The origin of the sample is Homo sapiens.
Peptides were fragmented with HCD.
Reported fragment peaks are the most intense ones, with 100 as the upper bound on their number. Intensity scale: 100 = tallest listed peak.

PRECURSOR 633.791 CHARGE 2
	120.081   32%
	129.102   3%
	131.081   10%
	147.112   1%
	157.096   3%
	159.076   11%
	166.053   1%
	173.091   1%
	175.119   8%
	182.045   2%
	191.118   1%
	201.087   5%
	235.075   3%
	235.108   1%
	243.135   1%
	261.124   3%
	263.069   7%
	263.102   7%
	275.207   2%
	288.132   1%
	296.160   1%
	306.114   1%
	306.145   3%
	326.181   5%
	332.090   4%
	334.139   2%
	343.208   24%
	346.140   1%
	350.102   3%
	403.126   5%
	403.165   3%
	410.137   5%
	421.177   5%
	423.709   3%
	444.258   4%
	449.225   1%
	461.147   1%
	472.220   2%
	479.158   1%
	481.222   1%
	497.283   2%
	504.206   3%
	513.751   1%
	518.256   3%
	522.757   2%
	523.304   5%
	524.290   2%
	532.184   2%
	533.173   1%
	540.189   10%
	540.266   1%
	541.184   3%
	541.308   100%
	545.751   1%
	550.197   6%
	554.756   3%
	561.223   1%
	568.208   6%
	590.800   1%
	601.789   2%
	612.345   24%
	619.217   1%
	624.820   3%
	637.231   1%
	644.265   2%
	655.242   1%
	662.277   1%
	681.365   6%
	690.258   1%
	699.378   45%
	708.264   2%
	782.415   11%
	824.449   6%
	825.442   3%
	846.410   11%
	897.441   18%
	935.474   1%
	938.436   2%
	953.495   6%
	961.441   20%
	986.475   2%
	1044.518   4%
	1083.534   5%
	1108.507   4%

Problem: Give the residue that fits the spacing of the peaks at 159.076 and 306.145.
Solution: Difference 147.069, in line with phenylalanine (F) (residue mass 147.068).

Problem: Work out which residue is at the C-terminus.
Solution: Arginine [R].

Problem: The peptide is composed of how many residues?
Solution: 12 residues.

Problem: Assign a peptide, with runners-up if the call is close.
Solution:
* SAFDM[Oxidation]SAPTPAR - confident, 99%

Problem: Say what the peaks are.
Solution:
mz,ion
120.081,imm(F)
131.081,a2
159.076,b2
175.119,y1
235.075,M[Oxidation]S internal
235.108,FD-CO internal
263.069,DM[Oxidation] internal
263.102,FD internal
288.132,b3-H2O
296.160,PTP internal
306.114,M[Oxidation]SA internal
306.145,b3
326.181,y3-NH3
332.090,DM[Oxidation]S-H2O internal
334.139,AFD internal
343.208,y3
350.102,DM[Oxidation]S internal
403.165,b4-H2O
410.137,FDM[Oxidation] internal
423.709,y8^2+
444.258,y4
449.225,y9-CH4SO^2+
472.220,y9-H2O^2+
481.222,y9^2+
504.206,b5-CH4SO
522.757,y10-CH4SO^2+
523.304,y5-H2O
541.308,y5
545.751,y10-H2O^2+
550.197,b5-H2O
554.756,y10^2+
568.208,b5
601.789,p-CH4SO^2+
612.345,y6
637.231,b6-H2O
655.242,b6
662.277,b7-CH4SO
681.365,y7-H2O
699.378,y7
708.264,b7-H2O
782.415,y8-CH4SO
846.410,y8
897.441,y9-CH4SO
961.441,y9
1108.507,y10

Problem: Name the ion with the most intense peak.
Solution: Ion: y5. m/z: 541.308. Corresponds to the last 5 residues (PTPAR), charge 1+.